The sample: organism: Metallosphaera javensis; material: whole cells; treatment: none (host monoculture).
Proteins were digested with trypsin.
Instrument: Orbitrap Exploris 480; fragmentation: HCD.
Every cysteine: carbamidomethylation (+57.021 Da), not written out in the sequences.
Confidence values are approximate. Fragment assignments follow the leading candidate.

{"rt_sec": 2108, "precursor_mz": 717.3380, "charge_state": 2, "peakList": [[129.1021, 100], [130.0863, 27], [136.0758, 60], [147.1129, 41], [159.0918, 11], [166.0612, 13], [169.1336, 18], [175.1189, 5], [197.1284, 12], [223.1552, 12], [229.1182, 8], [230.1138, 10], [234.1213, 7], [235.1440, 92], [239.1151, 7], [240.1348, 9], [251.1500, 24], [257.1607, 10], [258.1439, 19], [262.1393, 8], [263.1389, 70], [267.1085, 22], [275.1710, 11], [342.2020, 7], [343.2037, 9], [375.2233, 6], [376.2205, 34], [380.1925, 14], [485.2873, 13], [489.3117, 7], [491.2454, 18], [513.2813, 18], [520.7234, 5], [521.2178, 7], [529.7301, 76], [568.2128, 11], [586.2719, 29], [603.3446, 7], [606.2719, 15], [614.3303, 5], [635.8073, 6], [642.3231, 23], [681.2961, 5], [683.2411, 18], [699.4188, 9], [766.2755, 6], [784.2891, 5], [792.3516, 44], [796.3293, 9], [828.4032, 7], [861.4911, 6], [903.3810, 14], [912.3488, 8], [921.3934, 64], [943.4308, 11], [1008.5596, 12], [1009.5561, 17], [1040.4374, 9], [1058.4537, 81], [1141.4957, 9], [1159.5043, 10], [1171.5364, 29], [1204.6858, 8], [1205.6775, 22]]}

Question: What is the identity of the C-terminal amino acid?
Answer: The residue is lysine (K).

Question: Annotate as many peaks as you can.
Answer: y1+ +K = 147.11, y2+ +Q = 275.17, y4+ +DT = 491.25, y5+ +D = 606.27, y6+ +W = 792.35, y7+ +E = 921.39, y9+ +IH = 1171.54, y9++ = 586.27, y10++ +V = 635.81, b2+ +YV = 263.14, b3+ +I = 376.22, b4+ +H = 513.28, b5+ +E = 642.32, b6+ +W = 828.40, b7+ +D = 943.43, b8+ +D = 1058.45, b8++ = 529.73, b9+ +T = 1159.50, y1-H2O+ = 129.10, y1-NH3+ = 130.09, y2-H2O+ = 257.16, y2-NH3+ = 258.14, y7-H2O+ = 903.38, y8-NH3++ = 521.22, b8-H2O+ = 1040.44, b8-H2O++ = 520.72, b9-H2O+ = 1141.50, a2+ = 235.14, a4+ = 485.29, a5+ = 614.33, IH-CO internal = 223.16, TQ internal = 230.11, HE-CO internal = 239.12, IH internal = 251.15, HE internal = 267.11, IHE internal = 380.19, HEWD internal = 568.21, immonium Y = 136.08, immonium W = 159.09

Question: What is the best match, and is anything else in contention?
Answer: YVIHEWDDTQK (99%)

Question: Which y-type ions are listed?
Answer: y1, y2, y4, y5, y6, y7, y9 and y10.

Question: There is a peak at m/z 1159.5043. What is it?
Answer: m/z 1159.5043, ion b9+, the first 9 residues (YVIHEWDDT), charge 1+.

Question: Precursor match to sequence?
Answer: The error is -0.6 ppm, given a calculated m/z of 717.3384.

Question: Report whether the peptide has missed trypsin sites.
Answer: Zero missed sites.